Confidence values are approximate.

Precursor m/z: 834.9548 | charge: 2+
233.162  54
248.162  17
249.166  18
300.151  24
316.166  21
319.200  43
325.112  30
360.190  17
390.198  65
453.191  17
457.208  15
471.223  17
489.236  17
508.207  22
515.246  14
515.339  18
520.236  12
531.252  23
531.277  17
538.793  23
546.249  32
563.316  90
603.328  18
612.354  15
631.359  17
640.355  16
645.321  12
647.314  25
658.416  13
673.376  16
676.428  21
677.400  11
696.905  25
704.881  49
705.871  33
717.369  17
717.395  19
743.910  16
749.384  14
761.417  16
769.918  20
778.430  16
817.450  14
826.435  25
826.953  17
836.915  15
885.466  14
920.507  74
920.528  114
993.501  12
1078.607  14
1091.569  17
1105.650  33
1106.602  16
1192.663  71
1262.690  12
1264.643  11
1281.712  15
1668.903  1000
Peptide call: FIESSGKPFLPFATK (99%)
Formula: C81H121N17O21 | Monoisotopic mass: 1667.8923 Da | Bonds covered: 10 of 14 | Observed mass: 1667.895 Da | Order not fixed by the main ion series: G6-K7, P8-F9, P11-F12, T14-K15
Interpreted peaks: 1668.903 [p], 920.528 [y8], 563.316 [y5], 1192.663 [y11], 390.198 [b3], 233.162 [a2], 704.881 [y13^2], 319.200 [y3], 1105.650 [y10], 546.249 [b5-H2O], 826.435 [p-NH3^2], 316.166 [int(PFA)], 248.162 [y2], 631.359 [y12-H2O^2], 360.190 [int(SSGK)], 640.355 [y12^2], 673.376 [int(PFLPFA)], 761.417 [y14^2], 1106.602 [b10], 749.384 [b7], 993.501 [b9], 1262.690 [y12-NH3]

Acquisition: The specimen is from Flavobacterium johnsoniae. The enzyme used for digestion was trypsin. Acquired on timsTOF Pro.